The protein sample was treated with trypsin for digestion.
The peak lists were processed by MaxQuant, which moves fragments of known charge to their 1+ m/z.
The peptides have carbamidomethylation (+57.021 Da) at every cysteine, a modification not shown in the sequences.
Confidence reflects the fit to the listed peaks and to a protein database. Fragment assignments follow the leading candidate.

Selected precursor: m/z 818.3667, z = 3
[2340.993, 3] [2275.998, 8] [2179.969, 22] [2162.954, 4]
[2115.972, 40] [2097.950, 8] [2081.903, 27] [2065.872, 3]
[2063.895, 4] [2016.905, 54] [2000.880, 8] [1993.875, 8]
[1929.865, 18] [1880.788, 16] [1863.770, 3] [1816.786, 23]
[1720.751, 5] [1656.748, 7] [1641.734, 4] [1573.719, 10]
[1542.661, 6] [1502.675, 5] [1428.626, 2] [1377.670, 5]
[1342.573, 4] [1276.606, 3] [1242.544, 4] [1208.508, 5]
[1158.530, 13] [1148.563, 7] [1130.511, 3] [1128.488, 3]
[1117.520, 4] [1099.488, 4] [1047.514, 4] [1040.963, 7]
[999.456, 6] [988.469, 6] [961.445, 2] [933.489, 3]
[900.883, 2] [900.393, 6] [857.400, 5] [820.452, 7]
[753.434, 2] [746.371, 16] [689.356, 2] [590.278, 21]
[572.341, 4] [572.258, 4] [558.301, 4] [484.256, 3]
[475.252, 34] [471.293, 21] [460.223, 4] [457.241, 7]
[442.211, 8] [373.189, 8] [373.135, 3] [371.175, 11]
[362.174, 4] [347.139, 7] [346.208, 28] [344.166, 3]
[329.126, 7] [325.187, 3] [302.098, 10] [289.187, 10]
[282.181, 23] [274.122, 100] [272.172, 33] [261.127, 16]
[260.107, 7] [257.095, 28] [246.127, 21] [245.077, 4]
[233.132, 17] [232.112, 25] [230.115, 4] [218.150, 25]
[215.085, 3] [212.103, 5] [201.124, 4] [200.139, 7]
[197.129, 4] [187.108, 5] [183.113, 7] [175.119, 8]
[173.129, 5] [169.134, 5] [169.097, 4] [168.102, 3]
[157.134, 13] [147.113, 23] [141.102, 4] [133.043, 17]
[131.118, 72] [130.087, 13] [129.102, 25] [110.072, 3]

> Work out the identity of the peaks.
- 147.113: y1
- 218.150: y2
- 289.187: y3
- 346.208: y4
- 475.252: y5
- 590.278: y6
- 746.371: y8
- 988.469: y10
- 1117.520: y11
- 1502.675: y14
- 1573.719: y15
- 1720.751: y16
- 1880.788: y17
- 1993.875: y18
- 1040.963: y19²⁺
- 2179.969: y20
- 274.122: b2
- 373.189: b3
- 460.223: b4
- 129.102: y1-H2O
- 130.087: y1-NH3
- 200.139: y2-H2O
- 201.124: y2-NH3
- 457.241: y5-H2O
- 857.400: y9-NH3
- 1656.748: y16-CH4SO
- 1816.786: y17-CH4SO
- 1863.770: y17-NH3
- 1929.865: y18-CH4SO
- 2016.905: y19-CH4SO
- 2063.895: y19-NH3
- 2115.972: y20-CH4SO
- 2162.954: y20-NH3
- 2275.998: y21-CH4SO
- 442.211: b4-H2O
- 246.127: a2
- 302.098: int DEG
- 329.126: int CVS-H2O
- 347.139: int CVS
- 373.135: int DEGA
- 133.043: C(cam) immonium

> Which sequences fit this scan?
LCVSLCM[Oxidation]ANRDENQGVDEGAAK
Certainty: 0.99

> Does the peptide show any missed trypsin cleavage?
1, C-terminal to R10.

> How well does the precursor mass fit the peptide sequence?
A theoretical m/z of 818.3666 puts the error at +0.1 ppm.

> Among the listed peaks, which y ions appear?
y1, y2, y3, y4, y5, y6, y8, y10, y11, y14, y15, y16, y17, y18, y19 and y20.

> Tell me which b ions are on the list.
b2, b3 and b4.